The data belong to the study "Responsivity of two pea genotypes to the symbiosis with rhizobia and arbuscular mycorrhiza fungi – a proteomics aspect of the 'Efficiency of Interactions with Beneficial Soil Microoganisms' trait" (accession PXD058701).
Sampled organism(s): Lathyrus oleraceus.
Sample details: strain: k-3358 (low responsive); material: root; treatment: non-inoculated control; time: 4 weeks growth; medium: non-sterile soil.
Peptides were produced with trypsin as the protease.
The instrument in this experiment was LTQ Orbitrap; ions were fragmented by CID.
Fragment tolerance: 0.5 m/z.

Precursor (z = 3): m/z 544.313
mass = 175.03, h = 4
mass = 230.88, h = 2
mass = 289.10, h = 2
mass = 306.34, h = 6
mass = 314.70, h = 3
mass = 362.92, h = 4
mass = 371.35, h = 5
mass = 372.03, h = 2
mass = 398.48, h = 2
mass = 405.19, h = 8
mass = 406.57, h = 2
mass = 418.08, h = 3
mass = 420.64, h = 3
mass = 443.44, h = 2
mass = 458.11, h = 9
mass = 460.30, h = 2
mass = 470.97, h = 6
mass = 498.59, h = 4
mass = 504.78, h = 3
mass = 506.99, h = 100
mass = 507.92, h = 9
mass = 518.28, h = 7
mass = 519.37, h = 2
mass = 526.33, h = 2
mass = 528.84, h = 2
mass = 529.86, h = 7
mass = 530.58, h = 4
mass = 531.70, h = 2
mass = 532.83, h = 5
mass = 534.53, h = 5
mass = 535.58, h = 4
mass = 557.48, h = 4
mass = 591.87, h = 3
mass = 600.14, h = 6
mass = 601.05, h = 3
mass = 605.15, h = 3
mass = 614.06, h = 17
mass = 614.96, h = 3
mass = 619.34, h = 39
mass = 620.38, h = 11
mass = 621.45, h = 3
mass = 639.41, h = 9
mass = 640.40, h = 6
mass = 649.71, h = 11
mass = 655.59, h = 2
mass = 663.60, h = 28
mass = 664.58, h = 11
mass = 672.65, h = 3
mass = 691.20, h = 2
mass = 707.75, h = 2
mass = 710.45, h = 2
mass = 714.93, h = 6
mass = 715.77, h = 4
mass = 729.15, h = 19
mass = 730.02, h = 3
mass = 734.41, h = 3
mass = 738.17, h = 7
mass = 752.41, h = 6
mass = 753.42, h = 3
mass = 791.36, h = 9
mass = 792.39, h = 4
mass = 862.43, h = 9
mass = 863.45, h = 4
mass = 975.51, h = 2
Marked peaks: 175.03 [y1] | 289.10 [y2-NH3] | 405.19 [y3] | 460.30 [b3] | 506.99 [b9^2+] | 518.28 [y4] | 519.37 [y4 13C] | 614.06 [b11^2+] | 619.34 [y5] | 620.38 [y5 13C] | 639.41 [b5-NH3] | 663.60 [b12^2+] | 729.15 [b13^2+] | 734.41 [y6] | 752.41 [b6-NH3] | 753.42 [b6-NH3 13C] | 791.36 [y7] | 792.39 [y7 13C] | 862.43 [y8] | 863.45 [y8 13C] | 975.51 [y9]
Best match: FRRPVIAGDTLVMR
How sure: 99%
Modifications: none; Explained intensity: 62%; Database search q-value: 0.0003; Source protein: 3-hydroxyacyl-[acyl-carrier-protein] dehydratase (KIW84_072486, A0A9D4VLV9); Protein positions: 167-180; Neutral mass: 1629.917 Da